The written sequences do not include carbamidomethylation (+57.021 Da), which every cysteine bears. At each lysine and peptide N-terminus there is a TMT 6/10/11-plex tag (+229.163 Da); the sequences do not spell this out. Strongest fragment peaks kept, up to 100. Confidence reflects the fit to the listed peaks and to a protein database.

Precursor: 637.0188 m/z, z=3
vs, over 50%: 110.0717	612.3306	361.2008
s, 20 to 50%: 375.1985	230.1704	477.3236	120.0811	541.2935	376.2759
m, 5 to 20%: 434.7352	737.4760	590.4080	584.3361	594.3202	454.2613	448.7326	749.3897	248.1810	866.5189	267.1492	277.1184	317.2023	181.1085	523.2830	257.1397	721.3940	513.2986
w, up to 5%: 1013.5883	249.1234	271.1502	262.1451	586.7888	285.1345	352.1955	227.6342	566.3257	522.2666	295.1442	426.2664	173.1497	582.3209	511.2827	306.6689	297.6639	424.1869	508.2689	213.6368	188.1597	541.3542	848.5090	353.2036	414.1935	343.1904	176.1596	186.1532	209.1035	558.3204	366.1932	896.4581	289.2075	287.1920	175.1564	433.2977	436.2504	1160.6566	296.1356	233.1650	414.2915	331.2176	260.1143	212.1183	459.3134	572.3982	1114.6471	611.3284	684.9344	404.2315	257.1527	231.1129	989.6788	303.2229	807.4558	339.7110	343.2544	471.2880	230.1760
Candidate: SHSAHFFEFLTK (near certain, 99%)
Formula: C85[13C]8H135N19[15N]2O22
Monoisotopic mass: 1908.0300 Da
Matched intensity: 80%
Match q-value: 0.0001
Assigned peaks:
110.0717,immonium H
120.0811,immonium F
181.1085,AH-CO internal
209.1035,AH internal
227.6342,b2++
230.1704,cleaved tag
249.1234,FE-CO internal
257.1397,HF-CO internal
262.1451,b3-H2O++
267.1492,FF-CO internal
271.1502,b3++
277.1184,FE internal
285.1345,HF internal
287.1920,y3-NH3++
289.2075,a1
295.1442,FF internal
296.1356,HSA internal
297.6639,b4-H2O++
306.6689,b4++
317.2023,b1
366.1932,b5-H2O++
375.1985,b5++
376.2759,y1
424.1869,FFE internal
426.2664,a2
436.2504,b2-H2O
448.7326,b6++
454.2613,b2
459.3134,y2-H2O
477.3236,y2
513.2986,a3
522.2666,b7++
523.2830,b3-H2O
541.2935,b3
572.3982,y3-H2O
584.3361,a4
586.7888,b8++
590.4080,y3
594.3202,b4-H2O
612.3306,b4
721.3940,a5
737.4760,y4
749.3897,b5
848.5090,y5-H2O
866.5189,y5
896.4581,b6
1013.5883,y6
1160.6566,y7

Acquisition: The origin of the sample is Homo sapiens. Conditions of this sample: run type: fraction series; material: cells; fraction: 8. Cleavage enzyme: trypsin. MS instrument: Q Exactive HF | fragmentation: HCD.